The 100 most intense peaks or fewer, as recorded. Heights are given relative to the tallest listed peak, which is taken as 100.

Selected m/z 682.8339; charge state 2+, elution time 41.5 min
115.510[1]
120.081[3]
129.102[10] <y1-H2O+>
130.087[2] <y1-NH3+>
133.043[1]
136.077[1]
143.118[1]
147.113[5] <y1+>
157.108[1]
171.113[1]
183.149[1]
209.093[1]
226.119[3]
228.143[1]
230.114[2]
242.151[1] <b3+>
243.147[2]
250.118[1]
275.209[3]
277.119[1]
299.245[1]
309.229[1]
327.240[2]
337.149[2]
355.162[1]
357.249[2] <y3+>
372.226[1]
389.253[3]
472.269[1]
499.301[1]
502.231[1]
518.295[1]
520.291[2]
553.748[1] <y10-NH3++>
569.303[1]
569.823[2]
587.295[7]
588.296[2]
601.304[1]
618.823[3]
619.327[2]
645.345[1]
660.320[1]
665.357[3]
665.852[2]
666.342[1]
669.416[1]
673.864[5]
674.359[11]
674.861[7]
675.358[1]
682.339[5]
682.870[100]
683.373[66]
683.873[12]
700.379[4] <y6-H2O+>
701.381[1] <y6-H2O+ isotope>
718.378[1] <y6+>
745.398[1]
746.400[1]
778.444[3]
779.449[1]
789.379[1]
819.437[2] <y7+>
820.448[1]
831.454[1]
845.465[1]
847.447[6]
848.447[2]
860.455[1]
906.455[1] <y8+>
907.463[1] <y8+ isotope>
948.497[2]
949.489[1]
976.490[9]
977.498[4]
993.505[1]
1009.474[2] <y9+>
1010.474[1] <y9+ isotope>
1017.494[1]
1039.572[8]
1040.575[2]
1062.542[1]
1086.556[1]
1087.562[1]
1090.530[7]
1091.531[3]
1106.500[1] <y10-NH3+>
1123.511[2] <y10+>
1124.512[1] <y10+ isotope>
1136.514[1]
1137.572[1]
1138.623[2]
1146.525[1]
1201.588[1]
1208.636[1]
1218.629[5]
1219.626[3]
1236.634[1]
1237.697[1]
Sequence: AGLNCSTETMPIK (highly likely)
Modified residues: none | Monoisotopic mass: 1363.6476 Da | Bonds covered: 7 of 12 | From protein: Eukaryotic translation initiation factor 2 subunit 1 (Eif2s1, Q6ZWX6) | Protein positions: 214-226 | Measured neutral mass: 1363.653 Da | Order not shown by the fragments: A1-L3, E8-M10, P11-I12

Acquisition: Sample organism: Mus musculus. Sample details: material: primary myoblasts; genotype: floxed control (Tnf flox); time: 2 days differentiation; extract: cytoplasmic protein fraction. Enzyme used for proteolysis: trypsin. Peptides were fragmented with HCD and the spectra were recorded on Orbitrap Exploris 480.